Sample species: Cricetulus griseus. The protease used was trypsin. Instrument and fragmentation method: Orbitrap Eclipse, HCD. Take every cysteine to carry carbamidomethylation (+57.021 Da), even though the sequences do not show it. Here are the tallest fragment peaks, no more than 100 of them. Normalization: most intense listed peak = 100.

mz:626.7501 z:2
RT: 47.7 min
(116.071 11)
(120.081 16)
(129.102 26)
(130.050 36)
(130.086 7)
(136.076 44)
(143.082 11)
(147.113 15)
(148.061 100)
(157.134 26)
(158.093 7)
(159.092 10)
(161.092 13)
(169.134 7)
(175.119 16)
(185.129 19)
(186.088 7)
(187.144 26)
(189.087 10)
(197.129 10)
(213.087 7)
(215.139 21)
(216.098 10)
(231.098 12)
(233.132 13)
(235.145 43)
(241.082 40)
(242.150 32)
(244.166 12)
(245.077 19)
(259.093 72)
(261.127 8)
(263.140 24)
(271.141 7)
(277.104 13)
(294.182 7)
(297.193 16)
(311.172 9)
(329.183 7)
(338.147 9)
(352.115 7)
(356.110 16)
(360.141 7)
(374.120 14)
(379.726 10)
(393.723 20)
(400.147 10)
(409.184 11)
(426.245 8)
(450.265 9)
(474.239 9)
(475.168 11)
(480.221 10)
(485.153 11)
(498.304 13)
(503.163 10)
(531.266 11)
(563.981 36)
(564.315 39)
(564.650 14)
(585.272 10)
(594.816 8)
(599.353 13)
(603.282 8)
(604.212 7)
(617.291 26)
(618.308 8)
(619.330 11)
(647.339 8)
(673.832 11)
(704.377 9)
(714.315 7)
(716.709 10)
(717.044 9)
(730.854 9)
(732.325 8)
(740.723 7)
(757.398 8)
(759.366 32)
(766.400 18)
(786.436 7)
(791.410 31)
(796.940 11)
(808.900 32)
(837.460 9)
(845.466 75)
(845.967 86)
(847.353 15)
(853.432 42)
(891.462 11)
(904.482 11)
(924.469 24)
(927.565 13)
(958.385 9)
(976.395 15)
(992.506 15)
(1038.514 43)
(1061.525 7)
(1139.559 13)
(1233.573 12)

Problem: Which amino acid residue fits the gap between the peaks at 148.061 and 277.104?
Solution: Spacing 129.043 -> glutamate (E), residue mass 129.043.

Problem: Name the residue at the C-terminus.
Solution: The residue is glutamate (E).

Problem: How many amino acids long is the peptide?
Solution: It contains 11 residues.

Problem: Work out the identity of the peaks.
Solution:
148.061,y1
277.104,y2
185.129,b2
242.150,b3
474.239,b5
603.282,b6
732.325,b7
847.353,b8
976.395,b9
130.050,y1-H2O
259.093,y2-H2O
503.163,y4-H2O
585.272,b6-H2O
714.315,b7-H2O
958.385,b9-H2O
157.134,a2
356.110,EED-H2O internal
360.141,TEE internal
374.120,EED internal
475.168,TEED internal

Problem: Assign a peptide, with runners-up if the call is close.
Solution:
  ALGMTEEDEEE	99%

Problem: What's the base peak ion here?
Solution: m/z 148.061 is labelled y1, which refers to the last residue (E), charge 1+.

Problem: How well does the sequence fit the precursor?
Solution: The deviation from the calculated m/z of 626.7479 is +3.5 ppm.